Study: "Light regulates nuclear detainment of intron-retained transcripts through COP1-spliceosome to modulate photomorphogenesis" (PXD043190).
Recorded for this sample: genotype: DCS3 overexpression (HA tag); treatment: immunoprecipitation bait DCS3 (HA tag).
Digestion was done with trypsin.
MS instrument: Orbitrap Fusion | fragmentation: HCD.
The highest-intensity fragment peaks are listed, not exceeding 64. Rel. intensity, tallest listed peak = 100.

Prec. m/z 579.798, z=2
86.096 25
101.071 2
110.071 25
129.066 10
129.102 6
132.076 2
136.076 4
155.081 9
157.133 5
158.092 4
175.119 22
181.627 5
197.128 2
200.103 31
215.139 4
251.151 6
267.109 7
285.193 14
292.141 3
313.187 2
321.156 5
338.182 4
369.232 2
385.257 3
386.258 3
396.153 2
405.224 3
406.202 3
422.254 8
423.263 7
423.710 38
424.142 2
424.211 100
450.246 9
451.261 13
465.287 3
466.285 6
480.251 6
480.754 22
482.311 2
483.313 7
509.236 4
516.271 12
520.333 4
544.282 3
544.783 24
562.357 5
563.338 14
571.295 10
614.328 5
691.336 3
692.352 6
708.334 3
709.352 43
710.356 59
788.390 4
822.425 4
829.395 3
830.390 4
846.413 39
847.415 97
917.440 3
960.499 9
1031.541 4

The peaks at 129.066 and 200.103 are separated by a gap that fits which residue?
For a gap of 71.037, the match is alanine (A), with residue mass 71.037.

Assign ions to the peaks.
86.096	imm L/I
101.071	a2
110.071	imm H
129.066	b2
136.076	imm Y
158.092	y1-NH3
175.119	y1
200.103	b3
285.193	a4
313.187	b4
321.156	y2-NH3
338.182	y2
396.153	internal HEE
422.254	a5
423.710	y6²⁺
450.246	b5
480.251	y7²⁺
509.236	internal IHEE
544.282	y9²⁺
691.336	y5-H2O
708.334	b7
709.352	y5
846.413	y6

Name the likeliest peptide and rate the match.
1. AGAIHEEIYR [0.99]

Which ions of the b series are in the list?
b2, b3, b4, b5 and b7.